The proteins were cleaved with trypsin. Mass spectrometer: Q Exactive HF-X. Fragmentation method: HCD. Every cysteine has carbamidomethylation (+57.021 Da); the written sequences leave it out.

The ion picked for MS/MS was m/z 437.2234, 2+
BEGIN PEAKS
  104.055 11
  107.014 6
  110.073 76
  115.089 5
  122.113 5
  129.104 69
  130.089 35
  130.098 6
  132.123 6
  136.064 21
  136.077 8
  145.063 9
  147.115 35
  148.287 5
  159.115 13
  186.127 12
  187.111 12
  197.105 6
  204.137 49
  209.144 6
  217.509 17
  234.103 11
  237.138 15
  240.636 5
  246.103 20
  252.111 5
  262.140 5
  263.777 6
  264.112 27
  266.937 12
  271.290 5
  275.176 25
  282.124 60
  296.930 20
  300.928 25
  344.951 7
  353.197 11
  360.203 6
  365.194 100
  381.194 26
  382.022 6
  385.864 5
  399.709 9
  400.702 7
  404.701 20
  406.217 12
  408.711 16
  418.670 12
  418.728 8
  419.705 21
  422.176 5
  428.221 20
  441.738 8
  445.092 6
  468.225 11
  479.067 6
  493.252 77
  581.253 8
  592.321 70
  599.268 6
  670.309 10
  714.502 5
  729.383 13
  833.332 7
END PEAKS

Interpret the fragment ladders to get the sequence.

The precursor has m/z 437.2234 and charge 2+, which gives a neutral mass of 872.432 Da.

With water plus a proton (19.018) as the starting point, the y ladder from the C-terminus reads:
y1 147.115: +128.097 = K
y2 204.137: +57.022 = G
y3 275.176: +71.039 = A
y4 406.217: +131.041 = M
y5 493.252: +87.035 = S
y6 592.321: +99.069 = V
y7 729.383: +137.062 = H
Step from the last y ion to MH+: 144.06 = a mass that would fit G + S

The b-ion series, read from the N-terminus, with a start of 1.007 (one proton):
b2 145.063: +144.056 = a mass that would fit G + S
b3 282.124: +137.061 = H
b4 381.194: +99.070 = V
b5 468.225: +87.031 = S
b6 599.268: +131.043 = M
b7 670.309: +71.041 = A
Mass difference, last b ion to MH+ minus H2O: 185.12 = a mass that would fit G + K

Combined: [gap 144.056]HVSMAGK. These steps give only the mass of each gap.

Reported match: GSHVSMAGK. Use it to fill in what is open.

GS weighs 144.053, for the gap of 144.056.
Calculated mass 872.417 Da; observed 872.432 Da.

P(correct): 0.99
Matched peaks: 147.115 -> y1, 204.137 -> y2, 275.176 -> y3, 406.217 -> y4, 493.252 -> y5, 592.321 -> y6, 729.383 -> y7, 365.194 -> y7++, 408.711 -> y8++, 145.063 -> b2, 282.124 -> b3, 381.194 -> b4, 468.225 -> b5, 599.268 -> b6, 670.309 -> b7, 129.104 -> y1-H2O, 130.089 -> y1-NH3, 186.127 -> y2-H2O, 187.111 -> y2-NH3, 399.709 -> y8-H2O++, 264.112 -> b3-H2O, 581.253 -> b6-H2O, 353.197 -> a4, 428.221 -> precursor-H2O++, 209.144 -> int. HV-CO, 237.138 -> int. HV, 104.055 -> Imm-M, 110.073 -> Imm-H